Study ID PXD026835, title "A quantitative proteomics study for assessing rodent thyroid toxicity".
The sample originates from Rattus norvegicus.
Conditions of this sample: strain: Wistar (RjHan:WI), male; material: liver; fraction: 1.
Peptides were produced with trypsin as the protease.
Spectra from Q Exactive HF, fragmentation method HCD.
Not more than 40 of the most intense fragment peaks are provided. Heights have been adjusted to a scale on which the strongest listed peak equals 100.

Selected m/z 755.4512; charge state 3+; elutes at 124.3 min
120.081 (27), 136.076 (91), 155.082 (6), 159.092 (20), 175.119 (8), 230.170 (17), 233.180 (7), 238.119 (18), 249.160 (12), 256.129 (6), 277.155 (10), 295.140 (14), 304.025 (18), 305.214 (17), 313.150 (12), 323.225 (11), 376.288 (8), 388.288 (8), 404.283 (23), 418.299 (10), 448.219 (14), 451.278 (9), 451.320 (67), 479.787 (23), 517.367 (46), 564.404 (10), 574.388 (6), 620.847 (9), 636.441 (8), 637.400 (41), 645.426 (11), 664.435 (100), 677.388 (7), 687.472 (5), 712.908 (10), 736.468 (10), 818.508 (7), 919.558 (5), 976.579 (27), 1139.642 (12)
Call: (+304.21)-VLFPGTGYLYLVWK(+304.21) (99%)
Modifications: a TMTpro tag on the N-terminus and a TMTpro tag on K14; Elemental formula: C101[13C]14H172N18[15N]4O24; Calculated monoisotopic mass: 2263.3266 Da; Explained intensity: 74%; Cleavages seen: 10 of 13; Protein match: Fatty acid synthase (Fasn, P12785); Residues: 884-897; Observed mass: 2263.332 Da; Order not fixed by the main ion series: P4-G5, L9-L11
Ions assigned:
664.435 → b3
136.076 → immonium Y
451.320 → y1
517.367 → b2
637.400 → y2
120.081 → immonium F
976.579 → b7
404.283 → b1
159.092 → immonium W
238.119 → internal-PGT-H2O
305.214 → whole tag
313.150 → internal-PGTG
1139.642 → b8
249.160 → internal-YL-CO
736.468 → y3
277.155 → internal-YL
376.288 → a1
636.441 → a3
818.508 → b5
155.082 → internal-PG
256.129 → internal-PGT
919.558 → b6